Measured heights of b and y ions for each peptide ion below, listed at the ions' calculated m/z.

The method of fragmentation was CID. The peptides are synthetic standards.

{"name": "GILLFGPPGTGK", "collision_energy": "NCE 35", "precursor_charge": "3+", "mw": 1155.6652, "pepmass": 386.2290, "peaks": [[147.113, 14, "y1"], [153.095, 1, "y3(2+)"], [171.113, 49, "b2"], [204.134, 1, "y2"], [230.132, 1, "y5(2+)"], [278.658, 42, "y6(2+)"], [284.197, 35, "b3"], [305.182, 1, "y3"], [307.169, 27, "y7(2+)"], [362.203, 5, "y4"], [380.703, 2, "y8(2+)"], [397.281, 33, "b4"], [437.245, 35, "y9(2+)"], [459.256, 71, "y5"], [493.787, 86, "y10(2+)"], [544.349, 26, "b5"], [550.329, 1, "y11(2+)"], [556.309, 9, "y6"], [601.371, 100, "b6"], [613.330, 6, "y7"], [698.424, 1, "b7"], [760.399, 6, "y8"]]}

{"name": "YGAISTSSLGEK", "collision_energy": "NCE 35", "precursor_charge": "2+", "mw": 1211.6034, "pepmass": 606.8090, "peaks": [[221.092, 14, "b2"], [276.155, 1, "y2"], [292.129, 32, "b3"], [310.666, 1, "y6(2+)"], [333.177, 4, "y3"], [361.190, 3, "y7(2+)"], [405.213, 19, "b4"], [446.261, 6, "y4"], [461.248, 1, "y9(2+)"], [492.245, 6, "b5"], [496.767, 1, "y10(2+)"], [525.277, 1, "y11(2+)"], [533.293, 5, "y5"], [593.293, 2, "b6"], [620.325, 12, "y6"], [680.325, 1, "b7"], [721.373, 22, "y7"], [767.357, 1, "b8"], [808.405, 100, "y8"], [880.441, 1, "b9"], [921.489, 26, "y9"], [937.463, 1, "b10"], [992.526, 8, "y10"], [1049.547, 4, "y11"], [1066.505, 2, "b11"]]}

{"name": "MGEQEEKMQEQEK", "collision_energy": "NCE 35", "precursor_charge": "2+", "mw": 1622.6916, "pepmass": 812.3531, "peaks": [[276.155, 9, "y2"], [318.112, 10, "b3"], [404.214, 28, "y3"], [446.170, 11, "b4"], [482.199, 6, "b8(2+)"], [525.250, 1, "y8(2+)"], [533.257, 29, "y4"], [575.213, 19, "b5"], [589.772, 4, "y9(2+)"], [653.801, 16, "y10(2+)"], [661.315, 39, "y5"], [674.779, 5, "b11(2+)"], [704.256, 27, "b6"], [718.322, 28, "y11(2+)"], [739.300, 8, "b12(2+)"], [746.833, 35, "y12(2+)"], [792.356, 100, "y6"], [832.351, 25, "b7"], [920.451, 86, "y7"], [963.391, 46, "b8"], [1049.493, 56, "y8"], [1091.450, 38, "b9"], [1178.536, 26, "y9"], [1220.492, 69, "b10"], [1306.594, 4, "y10"], [1348.551, 27, "b11"], [1435.637, 1, "y11"], [1477.593, 16, "b12"], [1492.658, 10, "y12"]]}

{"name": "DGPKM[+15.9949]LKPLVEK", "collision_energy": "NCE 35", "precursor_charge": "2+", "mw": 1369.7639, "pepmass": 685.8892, "peaks": [[270.108, 1, "b3"], [276.155, 4, "y2"], [329.665, 1, "b6(2+)"], [357.231, 1, "y6(2+)"], [375.224, 1, "y3"], [398.203, 2, "b4"], [442.239, 1, "b8(2+)"], [487.291, 2, "y8(2+)"], [488.308, 1, "y4"], [545.239, 2, "b5"], [548.315, 5, "b10(2+)"], [551.339, 2, "y9(2+)"], [585.361, 14, "y5"], [599.865, 3, "y10(2+)"], [628.376, 100, "y11(2+)"], [658.323, 11, "b6"], [713.456, 4, "y6"], [786.418, 6, "b7"], [826.540, 5, "y7"], [883.471, 4, "b8"], [973.575, 5, "y8"], [996.555, 3, "b9"], [1095.623, 6, "b10"], [1101.670, 1, "y9"], [1198.723, 1, "y10"], [1224.666, 3, "b11"]]}

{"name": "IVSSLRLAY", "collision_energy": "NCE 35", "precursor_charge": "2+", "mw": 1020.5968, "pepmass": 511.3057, "peaks": [[182.081, 17, "y1"], [213.160, 27, "b2"], [253.118, 4, "y2"], [300.192, 4, "b3"], [318.197, 1, "y5(2+)"], [366.202, 2, "y3"], [385.250, 1, "b7(2+)"], [387.224, 1, "b4"], [405.229, 3, "y7(2+)"], [420.769, 19, "b8(2+)"], [454.764, 1, "y8(2+)"], [500.308, 3, "b5"], [522.303, 8, "y4"], [635.388, 5, "y5"], [656.409, 5, "b6"], [722.420, 7, "y6"], [769.493, 6, "b7"], [809.452, 100, "y7"], [840.530, 37, "b8"], [908.520, 2, "y8"]]}

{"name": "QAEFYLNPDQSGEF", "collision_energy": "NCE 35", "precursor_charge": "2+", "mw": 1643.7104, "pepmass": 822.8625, "peaks": [[295.129, 1, "y2"], [329.146, 2, "b3"], [352.150, 1, "y3"], [439.182, 4, "y4"], [476.214, 6, "b4"], [567.241, 5, "y5"], [639.277, 30, "b5"], [682.268, 5, "y6"], [752.361, 43, "b6"], [779.321, 100, "y7"], [866.404, 53, "b7"], [893.364, 46, "y8"], [963.457, 1, "b8"], [1006.448, 8, "y9"], [1078.484, 3, "b9"], [1169.511, 7, "y10"], [1206.543, 5, "b10"], [1293.575, 4, "b11"], [1316.579, 4, "y11"], [1350.596, 2, "b12"], [1445.622, 1, "y12"], [1479.639, 2, "b13"], [1516.659, 1, "y13"]]}

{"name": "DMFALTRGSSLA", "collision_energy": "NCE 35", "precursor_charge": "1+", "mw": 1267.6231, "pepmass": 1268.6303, "peaks": [[394.143, 1, "b3"], [434.225, 1, "y5"], [465.180, 2, "b4"], [578.264, 1, "b5"], [590.326, 1, "y6"], [679.312, 2, "b6"], [691.373, 1, "y7"], [804.457, 1, "y8"], [835.413, 7, "b7"], [875.495, 4, "y9"], [892.435, 1, "b8"], [979.467, 1, "b9"], [1022.563, 2, "y10"], [1066.499, 3, "b10"], [1153.603, 100, "y11"], [1179.583, 10, "b11"]]}

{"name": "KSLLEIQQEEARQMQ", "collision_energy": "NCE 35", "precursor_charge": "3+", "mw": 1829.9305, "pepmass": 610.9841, "peaks": [[216.134, 1, "b2"], [278.117, 2, "y2"], [286.176, 1, "b5(2+)"], [317.160, 1, "y5(2+)"], [329.218, 1, "b3"], [381.682, 1, "y6(2+)"], [406.747, 2, "b7(2+)"], [442.302, 4, "b4"], [446.203, 1, "y7(2+)"], [470.777, 4, "b8(2+)"], [510.232, 3, "y8(2+)"], [535.298, 10, "b9(2+)"], [562.277, 16, "y4"], [571.345, 7, "b5"], [574.262, 4, "y9(2+)"], [599.819, 26, "b10(2+)"], [630.804, 3, "y10(2+)"], [633.314, 8, "y5"], [635.338, 4, "b11(2+)"], [684.429, 5, "b6"], [695.325, 2, "y11(2+)"], [713.388, 7, "b12(2+)"], [751.867, 2, "y12(2+)"], [762.356, 8, "y6"], [777.418, 23, "b13(2+)"], [808.409, 1, "y13(2+)"], [812.488, 4, "b7"], [842.938, 100, "b14(2+)"], [851.925, 7, "y14(2+)"], [891.399, 3, "y7"], [940.546, 2, "b8"], [1019.457, 1, "y8"], [1069.589, 1, "b9"], [1198.631, 1, "b10"], [1260.600, 1, "y10"], [1502.727, 1, "y12"]]}

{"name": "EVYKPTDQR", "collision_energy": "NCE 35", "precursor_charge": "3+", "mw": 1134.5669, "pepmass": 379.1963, "peaks": [[152.092, 1, "y2(2+)"], [175.119, 1, "y1"], [209.606, 2, "y3(2+)"], [229.118, 1, "b2"], [260.130, 1, "y4(2+)"], [260.642, 1, "b4(2+)"], [303.178, 40, "y2"], [308.656, 48, "y5(2+)"], [309.168, 48, "b5(2+)"], [359.692, 1, "b6(2+)"], [372.704, 20, "y6(2+)"], [392.182, 1, "b3"], [417.206, 1, "b7(2+)"], [418.204, 10, "y3"], [454.235, 100, "y7(2+)"], [519.252, 3, "y4"], [520.277, 1, "b4"], [616.305, 5, "y5"], [617.329, 2, "b5"], [744.400, 1, "y6"], [833.404, 1, "b7"]]}

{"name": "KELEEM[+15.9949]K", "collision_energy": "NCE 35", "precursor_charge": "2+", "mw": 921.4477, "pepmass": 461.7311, "peaks": [[147.113, 9, "y1"], [258.145, 6, "b2"], [276.620, 5, "y4(2+)"], [294.148, 61, "y2"], [315.161, 6, "b5(2+)"], [333.162, 5, "y5(2+)"], [371.229, 6, "b3"], [388.678, 10, "b6(2+)"], [423.191, 29, "y3"], [500.271, 14, "b4"], [552.233, 36, "y4"], [629.314, 32, "b5"], [665.317, 88, "y5"], [776.349, 31, "b6"], [794.360, 100, "y6"]]}